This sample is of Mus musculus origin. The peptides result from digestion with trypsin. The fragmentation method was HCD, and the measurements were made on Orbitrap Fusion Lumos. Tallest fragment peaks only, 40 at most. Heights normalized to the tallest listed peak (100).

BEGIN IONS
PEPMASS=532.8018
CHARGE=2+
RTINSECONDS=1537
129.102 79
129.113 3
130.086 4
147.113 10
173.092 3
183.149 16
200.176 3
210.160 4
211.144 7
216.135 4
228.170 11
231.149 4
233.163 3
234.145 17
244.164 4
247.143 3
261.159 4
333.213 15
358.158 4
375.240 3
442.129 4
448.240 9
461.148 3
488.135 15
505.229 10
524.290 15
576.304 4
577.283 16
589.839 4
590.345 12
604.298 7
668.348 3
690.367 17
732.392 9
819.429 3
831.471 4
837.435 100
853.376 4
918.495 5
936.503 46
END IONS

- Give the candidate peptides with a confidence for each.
  KVFIEDVSK (very strong, 99%)

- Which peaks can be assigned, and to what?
  129.102 is y1-H2O | 130.086 is y1-NH3 | 147.113 is y1 | 200.176 is a2 | 210.160 is b2-H2O | 211.144 is b2-NH3 | 216.135 is y2-H2O | 228.170 is b2 | 233.163 is int. FI-CO | 234.145 is y2 | 247.143 is int. VF | 261.159 is int. FI | 333.213 is y3 | 358.158 is int. IED | 375.240 is b3 | 448.240 is y4 | 505.229 is int. FIED | 524.290 is precursor-NH3^2 | 577.283 is y5 | 690.367 is y6 | 732.392 is b6 | 819.429 is y7-H2O | 837.435 is y7 | 918.495 is b8 | 936.503 is y8

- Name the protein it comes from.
  Argininosuccinate synthase (Ass1, P16460), residues 58 to 66.

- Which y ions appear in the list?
  y1, y2, y3, y4, y5, y6, y7 and y8.

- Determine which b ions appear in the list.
  b2, b3, b6 and b8.

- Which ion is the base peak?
  The signal at m/z 837.435 is annotated y7: the last 7 residues (FIEDVSK), charge 1+.